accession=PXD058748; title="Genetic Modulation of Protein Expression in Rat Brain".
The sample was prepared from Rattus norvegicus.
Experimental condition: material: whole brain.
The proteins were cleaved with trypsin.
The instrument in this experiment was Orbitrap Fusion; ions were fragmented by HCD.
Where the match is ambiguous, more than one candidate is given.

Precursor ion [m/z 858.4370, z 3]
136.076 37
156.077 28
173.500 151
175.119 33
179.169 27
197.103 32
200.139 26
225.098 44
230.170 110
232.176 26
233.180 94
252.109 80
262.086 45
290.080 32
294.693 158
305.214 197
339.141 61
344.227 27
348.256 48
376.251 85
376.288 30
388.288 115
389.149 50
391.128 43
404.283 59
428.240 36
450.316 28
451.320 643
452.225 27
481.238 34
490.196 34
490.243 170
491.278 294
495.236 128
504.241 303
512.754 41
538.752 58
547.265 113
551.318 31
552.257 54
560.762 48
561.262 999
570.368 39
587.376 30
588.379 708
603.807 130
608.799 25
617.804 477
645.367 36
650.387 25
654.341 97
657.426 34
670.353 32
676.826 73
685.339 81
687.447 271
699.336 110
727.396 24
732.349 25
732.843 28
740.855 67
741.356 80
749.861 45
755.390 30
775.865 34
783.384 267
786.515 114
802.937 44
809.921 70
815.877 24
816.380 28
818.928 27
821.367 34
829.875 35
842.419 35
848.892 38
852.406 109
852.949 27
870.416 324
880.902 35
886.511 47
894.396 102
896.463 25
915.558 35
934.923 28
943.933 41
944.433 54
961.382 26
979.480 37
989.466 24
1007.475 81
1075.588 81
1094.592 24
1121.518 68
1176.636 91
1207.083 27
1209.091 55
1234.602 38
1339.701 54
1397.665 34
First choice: [TMTpro]-ADYESHNLYTC[Carbamidomethyl]EVVHK[TMTpro] [almost certain, 99%]
Modifications: a TMTpro tag on the N-terminus, carbamidomethylation on C11 and a TMTpro tag on K16
Molecular formula: C101[13C]14H175N25[15N]4O35S
Monoisotopic mass: 2572.2877 Da
Bond coverage: 15 of 15
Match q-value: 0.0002
Measured neutral mass: 2572.289 Da
Stretches of unproven order: none
Labelled peaks:
y(1): 451.320
y(2): 588.379
y(2)²⁺: 294.693
y(3): 687.447
y(3)²⁺: 344.227
y(4): 786.515
y(5): 915.558
y(6): 1075.588
y(7): 1176.636
y(8): 1339.701
y(8)²⁺: 670.353
b(1): 376.251
b(2): 491.278
b(3): 654.341
b(4): 783.384
b(5): 870.416
b(6): 1007.475
b(6)²⁺: 504.241
b(7): 1121.518
b(7)²⁺: 561.262
b(8): 1234.602
b(8)²⁺: 617.804
b(9): 1397.665
b(9)²⁺: 699.336
b(10)²⁺: 749.861
b(11)²⁺: 829.875
b(12)²⁺: 894.396
b(13)²⁺: 943.933
y(2)-H2O: 570.368
b(5)-H2O: 852.406
b(6)-H2O: 989.466
b(6)-H2O²⁺: 495.236
b(7)-H2O²⁺: 552.257
b(8)-H2O²⁺: 608.799
b(10)-H2O²⁺: 740.855
b(11)-NH3²⁺: 821.367
b(13)-H2O²⁺: 934.923
a(1): 348.256
a(4): 755.390
a(5): 842.419
a(6): 979.480
internal SH-CO: 197.103
internal SH: 225.098
internal HN: 252.109
internal TC[Carbamidomethyl]: 262.086
internal C[Carbamidomethyl]E: 290.080
internal SHN: 339.141
internal C[Carbamidomethyl]EV: 389.149
internal TC[Carbamidomethyl]E: 391.128
internal SHNL: 452.225
internal TC[Carbamidomethyl]EV: 490.196
Y immonium: 136.076
whole tag: 305.214
b(10)-H2O²⁺ iso1: 741.356
b(13)²⁺ iso1: 944.433